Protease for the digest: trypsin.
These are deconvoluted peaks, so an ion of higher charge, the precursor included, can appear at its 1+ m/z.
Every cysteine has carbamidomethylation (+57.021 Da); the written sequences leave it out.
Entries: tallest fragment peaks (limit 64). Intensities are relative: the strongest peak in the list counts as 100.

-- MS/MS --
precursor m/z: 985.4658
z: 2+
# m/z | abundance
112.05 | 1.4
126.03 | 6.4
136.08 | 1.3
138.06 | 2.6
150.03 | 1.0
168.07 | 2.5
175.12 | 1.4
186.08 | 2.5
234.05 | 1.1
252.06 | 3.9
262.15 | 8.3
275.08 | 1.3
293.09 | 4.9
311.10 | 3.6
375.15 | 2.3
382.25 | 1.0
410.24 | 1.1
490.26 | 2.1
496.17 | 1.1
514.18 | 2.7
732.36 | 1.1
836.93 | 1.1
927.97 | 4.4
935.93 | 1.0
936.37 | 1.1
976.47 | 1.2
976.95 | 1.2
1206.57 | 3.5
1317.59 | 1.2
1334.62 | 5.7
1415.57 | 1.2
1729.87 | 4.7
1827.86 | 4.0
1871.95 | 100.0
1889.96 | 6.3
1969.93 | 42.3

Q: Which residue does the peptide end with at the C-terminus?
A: R (arginine).

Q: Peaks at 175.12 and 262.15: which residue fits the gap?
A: The distance between the peaks is 87.03, which fits the residue mass of serine (S), 87.03.

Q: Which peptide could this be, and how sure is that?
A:
  AAGPIKQFS[Phospho]EEEILDSR 0.99

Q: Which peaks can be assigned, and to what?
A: 1969.93 precursor+ | 262.15 y_2+ | 1334.62 y_11-H3PO4+ | 1729.87 y_15-H3PO4+ | 1827.86 y_15+ | 1206.57 y_10-H3PO4+ | 490.26 y_4+ | 175.12 y_1+ | 976.47 precursor-H2O++ | 976.95 precursor-NH3++ | 1415.57 y_11-NH3+ | 410.24 b_5+ | 836.93 y_14-H3PO4++ | 382.25 a_5+

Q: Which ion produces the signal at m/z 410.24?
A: The signal at m/z 410.24 corresponds to b_5+, namely the first 5 residues (AAGPI), charge 1+.

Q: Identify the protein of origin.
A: HSF-type DNA-binding domain-containing protein (A0A913XZ10), residues 388 to 404.